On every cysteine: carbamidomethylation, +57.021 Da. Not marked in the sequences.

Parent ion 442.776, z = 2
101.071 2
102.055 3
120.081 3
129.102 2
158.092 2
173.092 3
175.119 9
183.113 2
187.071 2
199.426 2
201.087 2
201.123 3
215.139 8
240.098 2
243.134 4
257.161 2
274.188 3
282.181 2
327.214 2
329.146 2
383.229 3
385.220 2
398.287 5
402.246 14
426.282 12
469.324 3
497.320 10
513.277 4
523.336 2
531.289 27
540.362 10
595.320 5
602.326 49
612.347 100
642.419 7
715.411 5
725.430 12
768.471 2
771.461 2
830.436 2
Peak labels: 642.419 y6; 771.461 y7; 243.134 b2; 129.102 y1-H2O; 215.139 a2; 102.055 immonium E
What it could be:
1. LETPALIK | 90%
Modified residues: none | Chemical formula: C41H73N9O12 | Theoretical neutral mass: 883.5379 Da | Matched intensity: 8% | Bond coverage: 2 of 7 | Neutral mass: 883.537 Da | Order taken from the database: T3-K8
Looks chimeric with: RLGVADIAEQVR, 3+, precursor 442.92. Ions: 175.119 y1; 274.188 y2; 327.214 b3; 402.246 y3; 426.282 b4; 497.320 b5; 531.289 y4; 602.326 y5; 612.347 b6; 715.411 y6; 725.430 b7; 830.436 y7

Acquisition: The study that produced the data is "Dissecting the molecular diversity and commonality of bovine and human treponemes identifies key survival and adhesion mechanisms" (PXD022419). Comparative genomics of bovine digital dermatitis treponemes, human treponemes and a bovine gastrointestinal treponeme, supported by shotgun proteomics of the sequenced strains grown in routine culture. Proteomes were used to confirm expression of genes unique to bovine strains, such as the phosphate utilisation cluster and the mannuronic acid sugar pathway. Recorded for this sample: organism: Treponema phagedenis; material: cell pellet. Proteins were digested with trypsin. The data come from Q Exactive.